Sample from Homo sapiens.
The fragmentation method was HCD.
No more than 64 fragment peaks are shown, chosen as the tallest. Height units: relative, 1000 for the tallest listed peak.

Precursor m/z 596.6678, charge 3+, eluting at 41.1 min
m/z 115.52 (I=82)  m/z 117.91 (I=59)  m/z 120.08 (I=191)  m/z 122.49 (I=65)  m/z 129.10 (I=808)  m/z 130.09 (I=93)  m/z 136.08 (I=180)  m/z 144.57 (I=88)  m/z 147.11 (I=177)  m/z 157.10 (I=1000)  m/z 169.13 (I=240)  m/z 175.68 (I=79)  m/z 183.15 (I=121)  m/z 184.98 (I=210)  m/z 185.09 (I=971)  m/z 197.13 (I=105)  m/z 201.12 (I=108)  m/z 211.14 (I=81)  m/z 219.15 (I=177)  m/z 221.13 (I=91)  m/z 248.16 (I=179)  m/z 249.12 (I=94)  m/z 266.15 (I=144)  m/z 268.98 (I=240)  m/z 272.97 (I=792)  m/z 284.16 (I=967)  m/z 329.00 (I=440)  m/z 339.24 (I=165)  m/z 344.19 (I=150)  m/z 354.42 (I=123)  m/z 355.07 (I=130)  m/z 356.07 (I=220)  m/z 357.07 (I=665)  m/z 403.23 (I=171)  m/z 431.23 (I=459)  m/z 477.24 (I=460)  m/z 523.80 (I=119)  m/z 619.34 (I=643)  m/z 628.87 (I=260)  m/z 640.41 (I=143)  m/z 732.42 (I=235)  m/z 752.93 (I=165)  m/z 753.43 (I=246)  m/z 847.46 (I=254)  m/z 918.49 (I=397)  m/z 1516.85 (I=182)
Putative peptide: SPVFTPIKADISGNITK - 99%
Chemical formula: C81H134N20O25
Theoretical neutral mass: 1786.9829 Da
Precursor mass error: -0.7 ppm
Protein: Glycolipid transfer protein (GLTP, Q9NZD2)
Location: 39-55
Taxon: Homo sapiens
Fragment matches:
imm(F) 120.08
y1-H2O 129.10
y1-NH3 130.09
y1 147.11
a2 157.10
int PV-CO 169.13
int PI-CO 183.15
b2 185.09
int PV 197.13
int IS 201.12
int PI 211.14
int FT-CO 221.13
y2 248.16
int FT 249.12
b3-H2O 266.15
b3 284.16
int PIK 339.24
a4 403.23
b4 431.23
y10²⁺ 523.80
y6 619.34
y12²⁺ 628.87
y7 732.42
y14²⁺ 752.93
y14²⁺ iso1 753.43
y8 847.46
y9 918.49